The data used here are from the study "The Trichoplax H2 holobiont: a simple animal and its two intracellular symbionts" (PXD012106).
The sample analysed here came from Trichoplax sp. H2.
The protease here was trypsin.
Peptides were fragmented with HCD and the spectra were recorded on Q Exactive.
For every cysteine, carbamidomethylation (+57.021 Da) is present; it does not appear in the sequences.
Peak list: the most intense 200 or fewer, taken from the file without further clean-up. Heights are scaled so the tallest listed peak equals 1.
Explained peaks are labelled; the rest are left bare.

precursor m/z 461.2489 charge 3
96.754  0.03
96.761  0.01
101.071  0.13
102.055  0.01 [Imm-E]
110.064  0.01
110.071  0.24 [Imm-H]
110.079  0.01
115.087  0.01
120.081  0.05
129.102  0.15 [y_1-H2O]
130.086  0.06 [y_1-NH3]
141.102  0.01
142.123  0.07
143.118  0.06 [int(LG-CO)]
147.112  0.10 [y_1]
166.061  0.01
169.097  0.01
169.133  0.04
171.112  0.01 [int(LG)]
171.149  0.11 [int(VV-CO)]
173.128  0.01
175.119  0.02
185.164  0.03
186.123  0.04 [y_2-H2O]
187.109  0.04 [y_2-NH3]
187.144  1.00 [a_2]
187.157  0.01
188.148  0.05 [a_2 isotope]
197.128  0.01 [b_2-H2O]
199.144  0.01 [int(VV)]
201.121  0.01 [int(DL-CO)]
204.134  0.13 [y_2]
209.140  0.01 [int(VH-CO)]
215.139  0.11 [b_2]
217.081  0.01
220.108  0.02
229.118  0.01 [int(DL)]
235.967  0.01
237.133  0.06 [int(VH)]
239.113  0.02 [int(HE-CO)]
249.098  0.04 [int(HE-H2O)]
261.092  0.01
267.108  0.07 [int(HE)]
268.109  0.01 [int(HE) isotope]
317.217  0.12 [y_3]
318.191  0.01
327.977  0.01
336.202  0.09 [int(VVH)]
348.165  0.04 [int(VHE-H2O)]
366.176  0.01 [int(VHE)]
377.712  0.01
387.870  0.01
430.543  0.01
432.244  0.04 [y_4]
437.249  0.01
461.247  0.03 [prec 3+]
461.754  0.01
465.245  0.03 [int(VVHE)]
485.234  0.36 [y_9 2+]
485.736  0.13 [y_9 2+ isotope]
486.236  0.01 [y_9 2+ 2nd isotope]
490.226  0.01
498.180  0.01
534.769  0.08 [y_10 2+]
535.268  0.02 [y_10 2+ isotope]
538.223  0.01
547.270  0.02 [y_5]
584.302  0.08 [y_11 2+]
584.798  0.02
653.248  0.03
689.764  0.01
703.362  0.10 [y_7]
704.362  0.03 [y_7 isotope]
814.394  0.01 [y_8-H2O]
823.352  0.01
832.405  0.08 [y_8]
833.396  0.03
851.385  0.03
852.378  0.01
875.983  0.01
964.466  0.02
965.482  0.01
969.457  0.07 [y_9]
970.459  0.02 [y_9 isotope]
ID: TIVVHEGVDDLGK [confident]
Mods: none
Monoisotopic mass: 1380.7249 Da
Cleavages seen: 10 of 12
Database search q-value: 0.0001
Residues the ladder does not order: T1-I2, G7-V8